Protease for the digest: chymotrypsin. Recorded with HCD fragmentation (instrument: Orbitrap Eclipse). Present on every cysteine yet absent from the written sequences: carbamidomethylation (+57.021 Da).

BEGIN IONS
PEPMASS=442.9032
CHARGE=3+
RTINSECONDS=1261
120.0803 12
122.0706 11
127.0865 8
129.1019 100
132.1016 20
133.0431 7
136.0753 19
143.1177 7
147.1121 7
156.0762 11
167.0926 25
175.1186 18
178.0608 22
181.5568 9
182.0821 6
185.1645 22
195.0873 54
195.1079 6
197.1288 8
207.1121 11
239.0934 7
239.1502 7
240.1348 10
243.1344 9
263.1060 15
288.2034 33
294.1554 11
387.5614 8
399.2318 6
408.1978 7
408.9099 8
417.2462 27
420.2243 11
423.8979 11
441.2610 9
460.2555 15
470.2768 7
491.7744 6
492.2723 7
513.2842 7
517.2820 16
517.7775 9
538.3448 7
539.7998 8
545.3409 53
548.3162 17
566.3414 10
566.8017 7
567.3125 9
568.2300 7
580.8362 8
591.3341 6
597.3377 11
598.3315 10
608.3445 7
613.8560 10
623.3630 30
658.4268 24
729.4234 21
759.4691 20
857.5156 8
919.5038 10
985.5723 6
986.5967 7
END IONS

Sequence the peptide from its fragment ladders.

The neutral mass calculated from the precursor m/z 442.9032 and charge 3+ is 1325.688 Da.

For the y series, read from the C-terminus and start from water plus a proton (19.018):
y1 175.1186: +156.1008 = R
y2 288.2034: +113.0848 = L/I
y3 417.2462: +129.0428 = E
y4 545.3409: +128.0947 = K
y5 658.4268: +113.0859 = L/I
y6 759.4691: +101.0423 = T
y7 919.5038: +160.0347 = C(+57.02)
Gap from the last y ion to MH+: 407.19 = a stretch of undetermined residues

b ions, from the N-terminus, starting at a proton (1.007):
b2 195.0873: +194.0800 = a gap, perhaps G + H
b3 294.1554: +99.0681 = V
b4 408.1978: +114.0424 = N
b5 568.2300: +160.0322 = C(+57.02)

What the steps support is (194.0800 Da)VNCTLKELR; they leave the rest open. Mass does not tell L from I, so L stands for either.

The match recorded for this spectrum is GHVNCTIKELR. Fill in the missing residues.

GH weighs 194.080, for the gap of 194.0800.
Its calculated mass is 1325.687 Da, and the precursor gives 1325.688.

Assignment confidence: 99%
Identified fragments: imm. C(cam) = 133.0431 | a2 = 167.0926 | y1 = 175.1186 | b2 = 195.0873 | y2 = 288.2034 | b3 = 294.1554 | y3-18 = 399.2318 | b4 = 408.1978 | y3 = 417.2462 | y10^3+ = 423.8979 | y7^2+ = 460.2555 | y8^2+ = 517.2820 | y4 = 545.3409 | y9^2+ = 566.8017 | b5 = 568.2300 | y5 = 658.4268 | y6 = 759.4691 | y7 = 919.5038